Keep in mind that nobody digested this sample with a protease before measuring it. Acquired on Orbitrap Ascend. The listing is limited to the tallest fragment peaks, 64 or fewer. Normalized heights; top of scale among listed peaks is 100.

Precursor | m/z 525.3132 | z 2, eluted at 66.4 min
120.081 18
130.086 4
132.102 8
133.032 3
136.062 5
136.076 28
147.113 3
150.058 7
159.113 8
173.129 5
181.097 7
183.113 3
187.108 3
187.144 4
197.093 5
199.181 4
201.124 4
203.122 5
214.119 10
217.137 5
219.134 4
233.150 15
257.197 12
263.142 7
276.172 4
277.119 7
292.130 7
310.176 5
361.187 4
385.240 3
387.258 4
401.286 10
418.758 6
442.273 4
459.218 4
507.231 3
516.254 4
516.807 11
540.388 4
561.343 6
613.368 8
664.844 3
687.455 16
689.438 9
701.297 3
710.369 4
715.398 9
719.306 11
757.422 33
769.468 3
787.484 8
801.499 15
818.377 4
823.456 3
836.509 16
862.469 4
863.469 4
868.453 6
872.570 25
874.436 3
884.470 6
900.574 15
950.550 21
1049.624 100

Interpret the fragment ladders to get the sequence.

With m/z 525.3132 and charge 2+, the precursor has a neutral mass of 1048.612 Da.

y fragments, read from the C-terminus, starting with one water and one proton (19.018):
y1 150.058: +131.040 = M
y2 263.142: +113.084 = L/I
y? 561.343: +298.201 = residues not identified by this step
y? 689.438: +128.095 = K
y? 836.509: +147.071 = F
y? 950.550: +114.041 = N
Step from the last y ion to MH+: 99.07 = V

b series from the N-terminal end, starting value H+ (1.007):
b2 214.119: +213.112 = a gap that fits G + R, or N + V (order open)
b3 361.187: +147.068 = F
b? 787.484: +426.297 = residues not identified by this step
b? 900.574: +113.090 = L/I
What remains between the final b ion and the whole peptide (MH+, less water)? 131.03 = M

What the steps support is VNFK<298.201>LM; they leave the rest open. L stands for leucine or isoleucine, which have the same mass.

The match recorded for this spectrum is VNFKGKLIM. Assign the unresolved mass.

298.201 Da is GKL, whose residues add up to 298.200.
Peptide mass: 1048.610 Da (calculated).

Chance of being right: 99%
Fragment annotation: 150.058 [y1], 263.142 [y2], 561.343 [y5], 689.438 [y6], 836.509 [y7], 418.758 [y7^2], 950.550 [y8], 214.119 [b2], 361.187 [b3], 787.484 [b7], 900.574 [b8], 197.093 [b2-NH3], 769.468 [b7-H2O], 385.240 [b7-H2O^2], 442.273 [b8-NH3^2], 872.570 [a8], 1049.624 [precursor], 120.081 [immonium F]